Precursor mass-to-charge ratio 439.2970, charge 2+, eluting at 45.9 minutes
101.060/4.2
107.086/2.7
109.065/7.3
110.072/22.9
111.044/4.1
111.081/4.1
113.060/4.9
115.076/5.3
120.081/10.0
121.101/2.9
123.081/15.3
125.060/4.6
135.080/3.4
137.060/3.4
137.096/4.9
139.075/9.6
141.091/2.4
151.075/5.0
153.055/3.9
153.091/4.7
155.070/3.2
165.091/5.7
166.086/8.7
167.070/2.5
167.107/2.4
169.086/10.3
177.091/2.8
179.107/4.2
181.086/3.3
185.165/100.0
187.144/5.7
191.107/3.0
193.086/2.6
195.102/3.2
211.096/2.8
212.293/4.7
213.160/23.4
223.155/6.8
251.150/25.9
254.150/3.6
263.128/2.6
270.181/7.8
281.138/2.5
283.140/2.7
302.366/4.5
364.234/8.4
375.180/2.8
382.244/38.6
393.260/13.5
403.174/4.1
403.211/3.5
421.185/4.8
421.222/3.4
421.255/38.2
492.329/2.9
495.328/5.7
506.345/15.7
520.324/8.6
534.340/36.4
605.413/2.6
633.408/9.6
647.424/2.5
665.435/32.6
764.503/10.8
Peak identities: 382.244 [y3+ +HLL], 495.328 [y4+ +I], 665.435 [y6+ +GL], 764.503 [y7+ +V], 213.160 [b2+ +IV], 270.181 [b3+ +G], 633.408 [b6+ +LIH], 364.234 [y3-H2O+], 185.165 [a2+], 605.413 [a6+], 223.155 [internal IH-CO], 251.150 [internal IH], 421.255 [internal GLIH], 110.072 [immonium H]
Top candidate: IVGLIHLL, 0.99
Mods: none
Calculated mass: 876.5797 Da
Error: -0.3 ppm
Explained intensity: 54%
Bond coverage: 6 of 7
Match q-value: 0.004
Precursor neutral mass: 876.579 Da
Specificity: one end was not made by the enzyme

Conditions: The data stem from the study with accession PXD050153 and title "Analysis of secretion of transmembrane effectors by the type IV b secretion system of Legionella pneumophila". Material from Legionella pneumophila was analysed. The peptides come from proteins digested with trypsin. Tandem mass spectra were obtained on Q Exactive by means of HCD fragmentation.